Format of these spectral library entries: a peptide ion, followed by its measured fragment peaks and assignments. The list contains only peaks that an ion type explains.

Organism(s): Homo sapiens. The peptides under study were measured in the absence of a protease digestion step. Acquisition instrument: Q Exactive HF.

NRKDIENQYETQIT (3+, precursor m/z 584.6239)
136.076   1.000 = Imm-Y
998.499   0.637 = b8
756.398   0.375 = b6
1161.560   0.334 = b9
233.149   0.313 = y2
1373.644   0.287 = b11-H2O
981.475   0.275 = b8-NH3
1144.536   0.235 = b9-NH3
645.805   0.226 = b10²⁺
1519.709   0.219 = b12
1290.597   0.215 = b10
514.272   0.156 = b4
870.443   0.132 = b7
215.139   0.130 = y2-H2O
1391.652   0.121 = b11
627.357   0.108 = b5
271.152   0.087 = b2
254.124   0.079 = b2-NH3
Confidence in the match: 99%

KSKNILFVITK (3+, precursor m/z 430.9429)
129.103   1.000 = y1-H2O
607.384   0.987 = y5
248.161   0.754 = y2
120.081   0.677 = Imm-F
361.246   0.492 = y3
147.113   0.445 = y1
460.313   0.349 = y4
130.086   0.251 = y1-NH3
571.356   0.245 = b5
554.332   0.201 = b5-NH3
360.227   0.182 = int(LFV)
230.151   0.123 = y2-H2O
720.465   0.122 = y6
443.262   0.105 = int(SKNI)
Confidence in the match: 99%